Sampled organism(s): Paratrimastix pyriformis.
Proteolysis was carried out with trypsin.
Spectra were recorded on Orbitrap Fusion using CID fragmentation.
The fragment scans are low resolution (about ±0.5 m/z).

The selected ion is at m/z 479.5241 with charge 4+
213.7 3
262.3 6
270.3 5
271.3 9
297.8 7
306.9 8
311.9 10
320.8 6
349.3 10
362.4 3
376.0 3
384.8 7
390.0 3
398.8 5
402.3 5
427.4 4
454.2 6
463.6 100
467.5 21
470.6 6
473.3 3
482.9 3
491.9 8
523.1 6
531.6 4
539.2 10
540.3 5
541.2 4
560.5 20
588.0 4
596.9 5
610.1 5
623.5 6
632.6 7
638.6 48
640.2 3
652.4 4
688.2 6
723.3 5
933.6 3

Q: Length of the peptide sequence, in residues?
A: Residues: 16.

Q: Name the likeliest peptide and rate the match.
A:
  (+229.16)-SHSVGVGEPLALHQVR (prob. 99%)

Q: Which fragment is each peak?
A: y12^2 638.6; y8^2 467.5; y10^2 560.5; y8^3 or b4-H2O^2 311.9; y4 539.2; b5^2 349.3; b3^2 271.3; b8^2 491.9; b11^2 632.6; b2 454.2; b10^2 596.9; y6 723.3; y3 402.3; y11^2 610.1; y5 652.4; y8 933.6; b4 640.2

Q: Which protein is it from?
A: Histidine ammonia-lyase (PAPYR_117, A0ABQ8UWS1), residues 89 to 104.

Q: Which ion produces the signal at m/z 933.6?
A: The peak at m/z 933.6 is assigned to y8, which represents the last 8 residues (PLALHQVR), charge 1+.

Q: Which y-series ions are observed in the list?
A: y3, y4, y5, y6, y8, y10, y11 and y12.